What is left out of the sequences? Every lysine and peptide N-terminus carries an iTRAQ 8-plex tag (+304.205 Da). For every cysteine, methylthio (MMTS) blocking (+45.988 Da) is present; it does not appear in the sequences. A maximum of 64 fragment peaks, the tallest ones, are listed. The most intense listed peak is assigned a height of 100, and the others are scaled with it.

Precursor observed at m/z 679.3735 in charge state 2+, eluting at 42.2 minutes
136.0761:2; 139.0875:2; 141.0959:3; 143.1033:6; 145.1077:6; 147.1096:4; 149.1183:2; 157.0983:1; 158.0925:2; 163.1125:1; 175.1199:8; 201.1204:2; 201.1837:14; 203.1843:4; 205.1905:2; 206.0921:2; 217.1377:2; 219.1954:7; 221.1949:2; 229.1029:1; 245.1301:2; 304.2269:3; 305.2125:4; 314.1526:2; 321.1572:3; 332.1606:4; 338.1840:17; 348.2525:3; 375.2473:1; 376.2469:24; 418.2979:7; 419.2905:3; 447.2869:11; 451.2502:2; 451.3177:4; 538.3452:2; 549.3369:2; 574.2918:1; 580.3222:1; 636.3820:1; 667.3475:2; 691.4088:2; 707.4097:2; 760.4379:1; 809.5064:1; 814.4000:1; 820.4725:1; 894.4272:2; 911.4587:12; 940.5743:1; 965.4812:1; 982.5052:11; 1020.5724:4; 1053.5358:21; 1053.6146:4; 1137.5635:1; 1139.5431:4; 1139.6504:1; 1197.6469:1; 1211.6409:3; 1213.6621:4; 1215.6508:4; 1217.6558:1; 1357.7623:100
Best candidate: AAPFSLEYR
Conf.: 0.99
Modified residues: only the fixed ones | Monoisotopic mass: 1356.7345 Da | Error: -1.5 ppm | Bonds covered: 6 of 8 | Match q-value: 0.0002 | Species: Homo sapiens
Labelled peaks: 175.1199 is y1 | 338.1840 is y2 | 667.3475 is y5 | 814.4000 is y6 | 911.4587 is y7 | 982.5052 is y8 | 376.2469 is b1 | 447.2869 is b2 | 691.4088 is b4 | 1020.5724 is b7 | 158.0925 is y1-NH3 | 321.1572 is y2-NH3 | 894.4272 is y7-NH3 | 965.4812 is y8-NH3 | 760.4379 is b5-H2O | 348.2525 is a1 | 419.2905 is a2 | 314.1526 is internal PFS-H2O | 332.1606 is internal PFS | 574.2918 is internal PFSLE | 136.0761 is Y immonium | 305.2125 is cleaved tag

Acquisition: Biological source: Homo sapiens. Cell lysate proteins digested and fractionated (apparently cation exchange, CEX fractions); 85 min LC gradient on a TripleTOF 5600. Conditions of this sample: strain: Calu-3; material: cells. Protein digestion was performed with trypsin. Spectra from TripleTOF 5600.